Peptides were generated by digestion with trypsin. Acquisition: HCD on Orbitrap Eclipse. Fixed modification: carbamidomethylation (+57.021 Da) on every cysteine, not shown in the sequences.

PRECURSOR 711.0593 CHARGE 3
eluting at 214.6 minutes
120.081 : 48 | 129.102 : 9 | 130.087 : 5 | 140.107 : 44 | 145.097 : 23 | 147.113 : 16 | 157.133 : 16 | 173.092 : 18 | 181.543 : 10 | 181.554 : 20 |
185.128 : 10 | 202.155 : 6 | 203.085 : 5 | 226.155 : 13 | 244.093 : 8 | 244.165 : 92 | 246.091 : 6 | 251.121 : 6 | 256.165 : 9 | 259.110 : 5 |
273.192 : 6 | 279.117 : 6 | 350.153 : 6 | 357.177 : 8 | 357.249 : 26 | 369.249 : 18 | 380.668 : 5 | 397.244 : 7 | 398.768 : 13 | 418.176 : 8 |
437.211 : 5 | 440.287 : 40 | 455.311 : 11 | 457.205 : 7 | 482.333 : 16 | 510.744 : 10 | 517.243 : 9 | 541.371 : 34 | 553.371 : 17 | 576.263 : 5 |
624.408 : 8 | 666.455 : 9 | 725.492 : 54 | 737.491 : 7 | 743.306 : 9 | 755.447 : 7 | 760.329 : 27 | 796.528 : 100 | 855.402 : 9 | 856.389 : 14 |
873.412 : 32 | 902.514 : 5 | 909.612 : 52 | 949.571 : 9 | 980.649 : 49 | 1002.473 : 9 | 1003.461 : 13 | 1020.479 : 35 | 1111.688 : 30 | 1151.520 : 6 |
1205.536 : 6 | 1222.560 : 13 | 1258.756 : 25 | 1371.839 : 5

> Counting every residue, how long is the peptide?
It has 18 residues.

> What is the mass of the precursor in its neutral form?
The expression (m/z − 1.00728) × 3 evaluates to 2130.156 Da.

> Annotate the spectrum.
120.081	imm F
129.102	y1-H2O
130.087	y1-NH3
145.097	a2
147.113	y1
157.133	int. AI-CO
173.092	b2
185.128	int. AI
203.085	int. AM
226.155	y2-H2O
244.093	int. NE
244.165	y2
246.091	int. MN
251.121	int. FM-CO
256.165	int. AK[+56.0262]
279.117	int. FM
350.153	int. FMA
357.177	int. NEI
357.249	y3
369.249	int. K[+56.0262]K[+56.0262]
398.768	y6(2+)
418.176	b4
440.287	int. AK[+56.0262]K[+56.0262]
455.311	y7(2+)
457.205	int. NVNE
482.333	int. K[+56.0262]K[+56.0262]L
517.243	b5
541.371	y4
553.371	int. IAK[+56.0262]K[+56.0262]
725.492	y5
743.306	b7-NH3
760.329	b7
796.528	y6
855.402	b8-H2O
856.389	b8-NH3
873.412	b8
909.612	y7
980.649	y8
1002.473	b9-H2O
1003.461	b9-NH3
1020.479	b9
1111.688	y9
1151.520	b10
1205.536	b11-NH3
1222.560	b11
1258.756	y10
1371.839	y11

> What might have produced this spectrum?
TAMNVNEIFMAIAK[+56.0262]K[+56.0262]LPK (probable)

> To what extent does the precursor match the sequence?
The mass error is -1.0 ppm, as the calculated m/z is 711.0600.

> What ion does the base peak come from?
m/z: 796.528 | Ion: y6 | Description: the last 6 residues (AKKLPK), charge 1+

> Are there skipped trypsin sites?
No missed sites.

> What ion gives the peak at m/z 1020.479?
For m/z 1020.479, the assignment is b9: the first 9 residues (TAMNVNEIF), charge 1+.